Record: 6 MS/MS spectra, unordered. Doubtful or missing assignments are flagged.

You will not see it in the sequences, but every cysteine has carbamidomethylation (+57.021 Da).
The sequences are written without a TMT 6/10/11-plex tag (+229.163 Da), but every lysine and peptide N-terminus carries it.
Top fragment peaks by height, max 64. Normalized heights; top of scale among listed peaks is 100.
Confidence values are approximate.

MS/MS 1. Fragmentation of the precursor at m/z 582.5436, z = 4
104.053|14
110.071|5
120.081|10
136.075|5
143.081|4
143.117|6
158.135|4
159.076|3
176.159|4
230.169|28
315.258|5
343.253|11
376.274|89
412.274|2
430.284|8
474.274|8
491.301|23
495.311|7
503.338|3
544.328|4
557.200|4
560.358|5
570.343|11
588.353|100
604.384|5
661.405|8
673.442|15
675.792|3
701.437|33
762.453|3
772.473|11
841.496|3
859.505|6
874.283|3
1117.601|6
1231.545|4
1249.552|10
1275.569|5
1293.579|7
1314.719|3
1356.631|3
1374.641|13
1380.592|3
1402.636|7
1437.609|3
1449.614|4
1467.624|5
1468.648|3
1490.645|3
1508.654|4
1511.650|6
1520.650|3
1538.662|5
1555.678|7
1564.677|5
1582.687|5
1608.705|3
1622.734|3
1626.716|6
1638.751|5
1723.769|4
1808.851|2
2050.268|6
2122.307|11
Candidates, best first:
1) ISTGIASMGTSEYTGLDK plus a calcium ion in place of two protons (+37.947 Da), site not determined: 90%
Fragment matches: 104.05 = immonium M, 136.08 = immonium Y, 159.08 = internal TG, 230.17 = tag ion, 315.26 = a1, 343.25 = b1, 376.27 = y1, 412.27 = b2-H2O, 430.28 = b2, 474.27 = y2-NH3, 491.30 = y2, 503.34 = a3, 560.36 = a4, 570.34 = b4-H2O, 588.35 = b4, 604.38 = y3, 661.41 = y4, 673.44 = a5, 701.44 = b5, 762.45 = y5, 772.47 = b6, 841.50 = b7-H2O, 859.51 = b7, 1374.64 = a12, 1402.64 = b12, 1468.65 = y11, 1538.66 = y12-NH3, 1555.68 = y12, 1608.71 = y13-H2O, 1626.72 = y13, 1723.77 = b15

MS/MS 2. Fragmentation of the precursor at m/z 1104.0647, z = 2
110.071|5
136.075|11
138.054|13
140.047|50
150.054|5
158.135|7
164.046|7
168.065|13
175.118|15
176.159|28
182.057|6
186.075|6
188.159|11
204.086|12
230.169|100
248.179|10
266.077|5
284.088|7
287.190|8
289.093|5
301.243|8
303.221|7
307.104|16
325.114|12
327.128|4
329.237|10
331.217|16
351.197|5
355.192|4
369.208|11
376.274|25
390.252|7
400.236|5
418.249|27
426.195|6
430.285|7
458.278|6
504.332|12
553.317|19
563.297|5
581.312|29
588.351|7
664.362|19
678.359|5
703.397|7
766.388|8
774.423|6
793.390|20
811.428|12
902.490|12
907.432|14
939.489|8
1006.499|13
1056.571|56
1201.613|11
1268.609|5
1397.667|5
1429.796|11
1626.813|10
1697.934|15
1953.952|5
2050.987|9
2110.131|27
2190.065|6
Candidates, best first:
1) TSYPDNVVYQFCQK: 99%
Fragment matches: 136.08 = immonium Y, 230.17 = tag ion, 303.22 = a1, 327.13 = internal PDN, 331.22 = b1, 376.27 = y1, 390.25 = a2, 400.24 = b2-H2O, 418.25 = b2, 426.20 = internal PDNV, 504.33 = y2, 553.32 = a3, 563.30 = b3-H2O, 581.31 = b3, 664.36 = y3, 678.36 = b4, 793.39 = b5, 811.43 = y4, 907.43 = b6, 939.49 = y5, 1006.50 = b7, 1201.61 = y7, 1626.81 = y11

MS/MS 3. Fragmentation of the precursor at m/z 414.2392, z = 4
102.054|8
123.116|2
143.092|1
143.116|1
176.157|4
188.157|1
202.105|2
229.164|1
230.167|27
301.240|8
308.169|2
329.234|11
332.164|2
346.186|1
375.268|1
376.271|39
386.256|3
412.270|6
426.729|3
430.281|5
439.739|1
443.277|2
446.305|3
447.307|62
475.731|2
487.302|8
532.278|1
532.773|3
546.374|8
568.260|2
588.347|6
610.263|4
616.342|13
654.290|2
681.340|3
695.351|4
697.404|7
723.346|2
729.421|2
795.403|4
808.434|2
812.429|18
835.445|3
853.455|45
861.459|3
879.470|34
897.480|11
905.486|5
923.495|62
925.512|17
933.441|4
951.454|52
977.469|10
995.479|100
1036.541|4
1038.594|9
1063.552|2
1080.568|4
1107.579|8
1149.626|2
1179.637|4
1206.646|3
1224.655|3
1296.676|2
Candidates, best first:
1) VTGEILDIVAK, carrying a calcium ion in place of two protons (+37.947 Da) at an undetermined site: 90%
Fragment matches: 102.05 = immonium E, 230.17 = tag ion, 301.24 = a1, 329.23 = b1, 376.27 = y1, 412.27 = b2-H2O, 430.28 = b2, 447.31 = y2, 487.30 = b3, 546.37 = y3, 588.35 = a4, 616.34 = b4, 729.42 = b5, 795.40 = y5-NH3, 812.43 = y5, 925.51 = y6, 977.47 = b7-H2O, 995.48 = b7, 1038.59 = y7, 1149.63 = y8-H2O, 1206.65 = y9-H2O, 1224.66 = y9

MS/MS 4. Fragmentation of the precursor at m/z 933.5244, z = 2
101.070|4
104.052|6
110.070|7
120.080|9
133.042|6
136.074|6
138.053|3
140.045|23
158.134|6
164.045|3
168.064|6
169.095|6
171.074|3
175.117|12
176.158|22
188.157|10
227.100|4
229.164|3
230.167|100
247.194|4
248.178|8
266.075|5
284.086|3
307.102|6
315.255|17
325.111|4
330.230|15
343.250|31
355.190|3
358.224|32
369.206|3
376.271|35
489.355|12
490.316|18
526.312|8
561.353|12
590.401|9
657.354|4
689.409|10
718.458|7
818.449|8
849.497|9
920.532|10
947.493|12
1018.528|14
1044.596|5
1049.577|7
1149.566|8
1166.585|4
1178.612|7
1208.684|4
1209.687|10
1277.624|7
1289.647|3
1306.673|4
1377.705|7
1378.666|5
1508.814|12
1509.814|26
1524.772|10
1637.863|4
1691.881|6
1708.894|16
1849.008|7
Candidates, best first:
1) QPAMPLSPALTSPLGR as its M+1 isotope: 55%
Fragment matches: 101.07 = immonium Q, 104.05 = immonium M, 175.12 = y1, 230.17 = tag ion, 330.23 = a1, 358.22 = b1, 526.31 = b3, 657.35 = b4, 1208.68 = y12, 1209.69 = y12 M+1

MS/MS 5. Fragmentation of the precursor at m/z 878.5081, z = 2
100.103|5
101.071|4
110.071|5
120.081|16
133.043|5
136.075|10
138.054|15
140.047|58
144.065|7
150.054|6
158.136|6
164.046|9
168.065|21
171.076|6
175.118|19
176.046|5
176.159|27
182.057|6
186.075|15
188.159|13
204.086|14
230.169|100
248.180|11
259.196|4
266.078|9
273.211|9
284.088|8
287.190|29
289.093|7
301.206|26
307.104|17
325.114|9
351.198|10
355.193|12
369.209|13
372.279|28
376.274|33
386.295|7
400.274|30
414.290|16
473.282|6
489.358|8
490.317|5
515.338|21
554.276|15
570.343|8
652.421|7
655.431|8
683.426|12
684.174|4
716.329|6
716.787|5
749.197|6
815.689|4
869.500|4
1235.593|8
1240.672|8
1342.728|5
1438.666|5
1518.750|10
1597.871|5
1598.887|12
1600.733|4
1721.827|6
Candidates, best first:
1) AITPEQAYYIK as its M+1 isotope: 99%
Fragment matches: 101.07 = immonium Q, 136.08 = immonium Y, 230.17 = tag ion, 273.21 = a1, 301.21 = b1, 376.27 = y1, 386.30 = a2, 414.29 = b2, 489.36 = y2, 515.34 = b3, 652.42 = y3, 1240.67 = y8

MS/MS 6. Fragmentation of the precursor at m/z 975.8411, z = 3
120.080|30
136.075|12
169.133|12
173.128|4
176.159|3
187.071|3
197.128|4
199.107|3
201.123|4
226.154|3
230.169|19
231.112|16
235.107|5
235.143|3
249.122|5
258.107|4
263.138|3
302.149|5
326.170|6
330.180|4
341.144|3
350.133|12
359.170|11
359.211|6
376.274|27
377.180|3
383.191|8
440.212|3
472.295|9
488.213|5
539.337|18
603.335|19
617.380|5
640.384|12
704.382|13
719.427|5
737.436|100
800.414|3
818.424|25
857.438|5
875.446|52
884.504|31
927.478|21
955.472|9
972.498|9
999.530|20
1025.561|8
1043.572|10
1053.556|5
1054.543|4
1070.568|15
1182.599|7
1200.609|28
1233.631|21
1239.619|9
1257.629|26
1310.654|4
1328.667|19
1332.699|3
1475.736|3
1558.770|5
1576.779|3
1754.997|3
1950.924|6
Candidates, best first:
1) EIMTNGP[Oxidation]VEGAFTVYADFPTYK as its M+1 isotope: 70%
2) EIMTNGPVEGAFTVYADFP[Oxidation]TYK as its M+1 isotope: 15%
These differ only in where the modification sits.
Fragment matches under the best match: 120.08 = immonium F, 136.08 = immonium Y, 173.13 = internal TV-CO, 187.07 = internal EG, 199.11 = internal PT, 201.12 = internal TV, 230.17 = tag ion, 231.11 = internal FT-H2O, 235.11 = internal YA, 235.14 = internal VY-CO, 249.12 = internal FT, 258.11 = internal EGA, 263.14 = internal VY, 350.13 = internal YAD, 359.21 = b1, 376.27 = y1, 377.18 = internal GAFT, 472.30 = b2, 539.34 = y2, 603.34 = b3, 640.38 = y3, 704.38 = b4, 719.43 = y4-H2O, 737.44 = y4, 800.41 = b5-H2O, 818.42 = b5, 857.44 = b6-H2O, 875.45 = b6, 884.50 = y5, 999.53 = y6, 1070.57 = y7, 1233.63 = y8, 1332.70 = y9

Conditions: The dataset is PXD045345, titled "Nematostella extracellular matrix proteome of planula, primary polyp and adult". The sample derives from Nematostella vectensis. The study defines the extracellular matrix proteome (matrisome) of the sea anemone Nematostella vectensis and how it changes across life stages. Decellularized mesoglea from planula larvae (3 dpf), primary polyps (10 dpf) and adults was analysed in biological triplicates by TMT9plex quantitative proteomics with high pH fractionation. The sample was digested using trypsin. Mass spectrometer used: Q Exactive.